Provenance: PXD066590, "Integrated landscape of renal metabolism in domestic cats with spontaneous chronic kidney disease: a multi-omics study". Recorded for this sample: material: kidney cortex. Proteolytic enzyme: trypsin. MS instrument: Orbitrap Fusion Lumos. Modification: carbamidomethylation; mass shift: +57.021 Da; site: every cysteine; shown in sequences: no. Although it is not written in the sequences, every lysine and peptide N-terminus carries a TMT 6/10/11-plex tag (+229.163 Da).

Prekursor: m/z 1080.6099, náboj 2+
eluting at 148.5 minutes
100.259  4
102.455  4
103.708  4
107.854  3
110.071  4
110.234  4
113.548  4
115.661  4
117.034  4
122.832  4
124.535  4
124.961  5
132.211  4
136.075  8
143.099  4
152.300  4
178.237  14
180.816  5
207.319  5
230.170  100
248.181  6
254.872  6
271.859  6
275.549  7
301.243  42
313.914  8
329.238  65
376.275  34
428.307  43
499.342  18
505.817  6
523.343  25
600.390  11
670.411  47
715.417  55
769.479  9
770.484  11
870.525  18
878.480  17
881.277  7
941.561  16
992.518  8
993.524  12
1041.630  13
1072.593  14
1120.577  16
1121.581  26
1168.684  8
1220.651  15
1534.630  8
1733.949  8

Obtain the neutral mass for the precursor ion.
The m/z less the proton mass (1.00728), all multiplied by 2, is 2159.205 Da.

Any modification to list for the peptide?
No.

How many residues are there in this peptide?
15 residues.

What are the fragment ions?
y1 (376.28), y2 (523.34), y3 (670.41), y4 (769.48), y5 (870.53), y6 (941.56), y8 (1168.68), b1 (329.24), b2 (428.31), b3 (499.34), b4 (600.39), b5 (715.42), b6 (878.48), b7 (992.52), b8 (1120.58), a1 (301.24), imm. Y (136.08), intact tag (230.17)

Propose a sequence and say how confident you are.
VVATDYNQVATVFFK
Assignment confidence: 99%

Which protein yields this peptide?
Lipocalin/cytosolic fatty-acid binding domain-containing protein (A0ABI7YJ76), residues 238 to 252 (not unique: other genes encoding it, 3).